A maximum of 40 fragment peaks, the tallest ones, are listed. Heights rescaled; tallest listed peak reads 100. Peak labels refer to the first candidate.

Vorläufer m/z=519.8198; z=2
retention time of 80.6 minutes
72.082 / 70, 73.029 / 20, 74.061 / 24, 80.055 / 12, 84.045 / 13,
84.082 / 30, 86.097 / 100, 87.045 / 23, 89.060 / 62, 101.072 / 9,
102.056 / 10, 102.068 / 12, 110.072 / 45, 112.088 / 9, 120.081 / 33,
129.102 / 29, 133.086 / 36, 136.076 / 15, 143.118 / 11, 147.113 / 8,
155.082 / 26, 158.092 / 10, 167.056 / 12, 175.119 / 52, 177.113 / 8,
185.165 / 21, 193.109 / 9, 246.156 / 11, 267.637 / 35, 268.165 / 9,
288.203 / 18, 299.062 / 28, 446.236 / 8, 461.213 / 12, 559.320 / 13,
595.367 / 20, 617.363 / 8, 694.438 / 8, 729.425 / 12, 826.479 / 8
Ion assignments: y1 = 175.119, y2 = 246.156, y4 = 446.236, y5 = 559.320, y7 = 729.425, y8 = 826.479, y1-NH3 = 158.092, a2 = 185.165, int PGI = 268.165, imm. V = 72.082, imm. E-H2O = 84.045, imm. L/I = 86.097, imm. E = 102.056, imm. R-NH3 = 112.088
Likeliest peptide: LVPGILAEAR (99%)
Monoisotopic mass: 1037.6233 Da
Precursor error: +1.7 ppm
Bonds covered: 6 of 9
Source protein: NAD-specific glutamate dehydrogenase (gdh, A0R1C2)
Precursor neutral mass: 1037.625 Da

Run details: The sample derives from Mycolicibacterium smegmatis MC2 155. Interactome of the ClpC1 unfoldase in Mycolicibacterium smegmatis was profiled by co-immunoprecipitation of FLAG-tagged ClpC1 constructs and LC-MS/MS. Constructs were wild type, a Walker B trap mutant, the N-terminal domain only and the core without the N-terminal domain, with an empty-vector control, in biological triplicates. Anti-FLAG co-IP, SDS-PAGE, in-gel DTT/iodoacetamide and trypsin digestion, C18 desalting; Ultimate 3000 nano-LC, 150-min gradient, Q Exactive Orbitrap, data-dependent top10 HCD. Proteins were digested with trypsin. MS used: Q Exactive.